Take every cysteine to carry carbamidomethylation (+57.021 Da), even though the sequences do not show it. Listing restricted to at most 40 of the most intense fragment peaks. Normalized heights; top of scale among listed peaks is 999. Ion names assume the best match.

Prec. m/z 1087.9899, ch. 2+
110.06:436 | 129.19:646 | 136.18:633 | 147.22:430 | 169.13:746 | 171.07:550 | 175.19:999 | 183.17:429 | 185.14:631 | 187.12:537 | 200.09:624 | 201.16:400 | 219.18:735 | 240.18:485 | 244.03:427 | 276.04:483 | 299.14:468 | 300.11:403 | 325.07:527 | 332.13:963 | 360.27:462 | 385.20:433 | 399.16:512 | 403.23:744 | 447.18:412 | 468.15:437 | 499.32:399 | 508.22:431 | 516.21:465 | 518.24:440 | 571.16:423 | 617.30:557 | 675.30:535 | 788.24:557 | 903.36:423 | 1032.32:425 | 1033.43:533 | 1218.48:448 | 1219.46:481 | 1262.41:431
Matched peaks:
ion	m/z
y1	147.22
y3	360.27
y4	447.18
y6	675.30
y8	903.36
y9	1032.32
y10	1218.48
b2	171.07
b5	516.21
imm(Y)	136.18
Suggested sequence: IGETDMYFWEDLNNSNVK
Match probability: 99%
Lower-ranked matches: n/a
Modified residues: none; Elemental formula: C96H139N23O33S; Calculated monoisotopic mass: 2173.9626 Da; Precursor error: +1.2 ppm; Matched intensity: 23%; Bonds covered: 9 of 17; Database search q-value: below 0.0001; Precursor neutral mass: 2173.965 Da

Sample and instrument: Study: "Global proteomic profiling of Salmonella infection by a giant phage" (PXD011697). Sample from Salmonella phage SPN3US. The sample: material: cells; medium: M9CA medium with glucose. The protease used was trypsin. The instrument in this experiment was Orbitrap Fusion Lumos. Fragment m/z values are accurate only to about 0.5.